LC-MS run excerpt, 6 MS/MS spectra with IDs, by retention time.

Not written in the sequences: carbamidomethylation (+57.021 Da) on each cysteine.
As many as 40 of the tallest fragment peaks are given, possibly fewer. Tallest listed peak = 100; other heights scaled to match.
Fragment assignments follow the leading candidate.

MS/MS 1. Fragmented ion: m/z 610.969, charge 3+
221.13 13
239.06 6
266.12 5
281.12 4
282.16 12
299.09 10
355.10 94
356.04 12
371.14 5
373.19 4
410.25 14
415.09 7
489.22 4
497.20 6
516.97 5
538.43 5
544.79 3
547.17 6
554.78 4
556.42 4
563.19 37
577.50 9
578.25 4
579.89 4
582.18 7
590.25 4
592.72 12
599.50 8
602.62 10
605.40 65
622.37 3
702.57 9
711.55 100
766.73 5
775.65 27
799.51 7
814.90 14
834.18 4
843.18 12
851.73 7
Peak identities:
- b3, 282.16
- b7++, 355.10
- b4, 410.25
- b5-H2O, 489.22
- y9++, 497.20
- y15+++, 563.19
- y13-H2O++, 702.57
- y13++, 711.55
- y14++, 775.65
- b15++, 799.51
- b16++, 843.18
Proposed peptide: SGHKPDSEKSREATSSK
Chance of being right: 99%
Alternative assignments: nothing close

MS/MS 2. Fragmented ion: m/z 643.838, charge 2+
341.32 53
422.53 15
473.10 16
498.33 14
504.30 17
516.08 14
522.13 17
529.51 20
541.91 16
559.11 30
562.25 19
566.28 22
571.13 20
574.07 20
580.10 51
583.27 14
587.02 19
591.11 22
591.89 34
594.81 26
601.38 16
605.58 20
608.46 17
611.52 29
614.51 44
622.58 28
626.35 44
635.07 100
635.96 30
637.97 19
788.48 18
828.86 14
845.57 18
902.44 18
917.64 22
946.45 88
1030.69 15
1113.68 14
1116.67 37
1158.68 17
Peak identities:
- y3, 341.32
- y10++, 559.11
- b11++ or y5, 571.13
- y11++, 608.46
- parent-H2O++, 635.07
- b8, 845.57
- b9, 946.45
- y10, 1116.67
Proposed peptide: AVNSSTRETPPK
Chance of being right: 98%
Alternative assignments: nothing close

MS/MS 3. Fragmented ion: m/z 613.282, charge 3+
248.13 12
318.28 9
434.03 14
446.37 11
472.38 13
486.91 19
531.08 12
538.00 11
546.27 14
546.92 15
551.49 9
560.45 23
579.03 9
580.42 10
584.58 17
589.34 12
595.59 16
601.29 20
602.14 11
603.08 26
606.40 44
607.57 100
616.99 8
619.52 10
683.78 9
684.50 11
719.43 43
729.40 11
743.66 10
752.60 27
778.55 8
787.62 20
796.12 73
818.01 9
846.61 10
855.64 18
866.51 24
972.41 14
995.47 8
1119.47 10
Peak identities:
- b2, 248.13
- y3, 318.28
- y7++, 434.03
- y4, 446.37
- b8++, 486.91
- y13+++, 531.08
- b9-H2O++, 551.49
- b9++, 560.45
- y14+++, 584.58
- y5-NH3, 589.34
- b5, 601.29
- y5, 606.40
- parent-H2O+++, 607.57
- b10++, 616.99
- y10++, 619.52
- y11++, 683.78
- y6, 719.43
- b6, 729.40
- y12++, 752.60
- y13++, 796.12
- b13++, 818.01
- b14++, 846.61
- y7, 866.51
- b8, 972.41
- y8, 995.47
- b9, 1119.47
Proposed peptide: SCSHEKNEFLCKNGK
Chance of being right: 99%
Alternative assignments: nothing close

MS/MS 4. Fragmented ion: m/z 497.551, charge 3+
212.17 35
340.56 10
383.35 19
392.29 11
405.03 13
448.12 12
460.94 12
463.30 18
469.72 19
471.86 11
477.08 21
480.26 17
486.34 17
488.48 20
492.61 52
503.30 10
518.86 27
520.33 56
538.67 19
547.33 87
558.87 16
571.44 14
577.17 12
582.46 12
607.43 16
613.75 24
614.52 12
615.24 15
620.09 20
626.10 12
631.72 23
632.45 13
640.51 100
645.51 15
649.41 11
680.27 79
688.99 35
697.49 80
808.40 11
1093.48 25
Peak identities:
- b2, 212.17
- y3, 392.29
- y7++, 405.03
- y4, 463.30
- b9++, 486.34
- y5-NH3, 503.30
- y10++, 518.86
- y5, 520.33
- y11++, 547.33
- y12++, 640.51
- y6, 680.27
- y13++, 697.49
- y7, 808.40
- y11, 1093.48
Proposed peptide: PNWGGGNKCGACGR
Chance of being right: 99%
Alternative assignments: nothing close

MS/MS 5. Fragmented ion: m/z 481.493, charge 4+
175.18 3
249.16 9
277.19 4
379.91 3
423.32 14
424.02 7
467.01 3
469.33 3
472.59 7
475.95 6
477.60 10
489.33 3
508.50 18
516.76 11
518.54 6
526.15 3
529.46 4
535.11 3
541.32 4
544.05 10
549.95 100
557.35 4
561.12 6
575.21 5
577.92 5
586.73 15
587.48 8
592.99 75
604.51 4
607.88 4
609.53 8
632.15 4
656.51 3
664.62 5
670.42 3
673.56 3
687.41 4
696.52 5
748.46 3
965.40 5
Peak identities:
- y1, 175.18
- a2, 249.16
- b2, 277.19
- y6++, 379.91
- y7++, 423.32
- y9++, 508.50
- y13+++, 516.76
- y4-NH3, 541.32
- y14-H2O+++ or y14-NH3+++, 544.05
- y14+++, 549.95
- y15-H2O+++, 586.73
- y15+++, 592.99
- y5-NH3, 670.42
- y5, 687.41
- y12++, 696.52
- b6, 748.46
- b8, 965.40
Proposed peptide: FEVRESCGLSAEQVRR
Chance of being right: 99%
Alternative assignments: nothing close

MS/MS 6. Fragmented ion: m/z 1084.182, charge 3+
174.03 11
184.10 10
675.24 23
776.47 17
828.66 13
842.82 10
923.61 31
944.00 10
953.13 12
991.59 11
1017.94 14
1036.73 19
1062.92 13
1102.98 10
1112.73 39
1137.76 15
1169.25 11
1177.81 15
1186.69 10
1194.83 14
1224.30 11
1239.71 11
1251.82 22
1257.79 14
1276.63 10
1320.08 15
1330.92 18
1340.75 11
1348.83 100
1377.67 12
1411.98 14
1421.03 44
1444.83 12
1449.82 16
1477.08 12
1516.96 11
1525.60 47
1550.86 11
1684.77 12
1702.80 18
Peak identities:
- y14++, 675.24
- y8, 776.47
- y9, 923.61
- b18-H2O++, 991.59
- y29+++, 1017.94
- y10, 1036.73
- y11, 1137.76
- y12-NH3, 1177.81
- y12, 1194.83
- y13, 1251.82
- y25++, 1320.08
- y14, 1348.83
- y27-H2O++, 1411.98
- y27++, 1421.03
- y15, 1449.82
- y28++, 1477.08
- y29-H2O++, 1516.96
- y29++, 1525.60
- y16, 1550.86
Proposed peptide: TVPISDSSQLPHDYCTTPGGTLFSTTPGGTR
Chance of being right: 90%
Alternative assignments: nothing close

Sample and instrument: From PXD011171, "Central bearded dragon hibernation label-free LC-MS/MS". The sample comes from Pogona vitticeps. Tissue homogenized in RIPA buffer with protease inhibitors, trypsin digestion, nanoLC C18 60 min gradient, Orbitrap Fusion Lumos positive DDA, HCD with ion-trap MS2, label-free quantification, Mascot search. Digested with trypsin. Acquisition was done on Orbitrap Fusion Lumos. The fragment scans are low resolution (about ±0.5 m/z).